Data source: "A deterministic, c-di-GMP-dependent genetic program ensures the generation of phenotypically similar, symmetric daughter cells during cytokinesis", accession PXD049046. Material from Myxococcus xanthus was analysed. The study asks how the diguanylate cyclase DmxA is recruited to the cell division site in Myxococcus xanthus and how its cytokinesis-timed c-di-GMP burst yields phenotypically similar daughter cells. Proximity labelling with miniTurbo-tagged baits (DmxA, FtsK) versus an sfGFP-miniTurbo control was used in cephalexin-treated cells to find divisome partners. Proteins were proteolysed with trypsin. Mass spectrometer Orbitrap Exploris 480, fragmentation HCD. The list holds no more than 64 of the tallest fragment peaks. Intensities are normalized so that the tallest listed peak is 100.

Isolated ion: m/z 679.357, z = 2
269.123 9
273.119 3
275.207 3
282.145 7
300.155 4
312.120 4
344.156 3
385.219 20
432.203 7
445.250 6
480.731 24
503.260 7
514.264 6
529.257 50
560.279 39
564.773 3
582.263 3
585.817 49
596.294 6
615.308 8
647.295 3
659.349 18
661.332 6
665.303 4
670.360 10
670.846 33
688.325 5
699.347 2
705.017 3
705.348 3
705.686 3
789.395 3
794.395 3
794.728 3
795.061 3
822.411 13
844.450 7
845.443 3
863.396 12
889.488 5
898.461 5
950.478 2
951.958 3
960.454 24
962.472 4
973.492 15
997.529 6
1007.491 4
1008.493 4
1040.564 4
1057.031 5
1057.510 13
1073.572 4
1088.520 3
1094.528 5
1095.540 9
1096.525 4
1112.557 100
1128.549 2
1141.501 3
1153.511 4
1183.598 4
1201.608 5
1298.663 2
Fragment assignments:
mz,ion
844.45,y8
973.49,y9
1088.52,y10
1201.61,y11
385.22,b3
514.26,b4
688.33,b6
898.46,b8
997.53,b9
1112.56,b10
1183.60,b11
344.16,y3-NH3
1095.54,b10-NH3
670.85,prec-NH3²⁺
Plausible peptides:
#1 RIDESSPLVDAR, secure
Modified residues: none
Monoisotopic mass: 1356.6997 Da
Explained intensity: 35%
Cleavages seen: 9 of 11
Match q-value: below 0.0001
Probably mixed in: LDAPPPQDNSFR, 2+, precursor 678.83. Ions: b3 300.16, y7 863.40, y8 960.45, y9 1057.51, y10 1128.55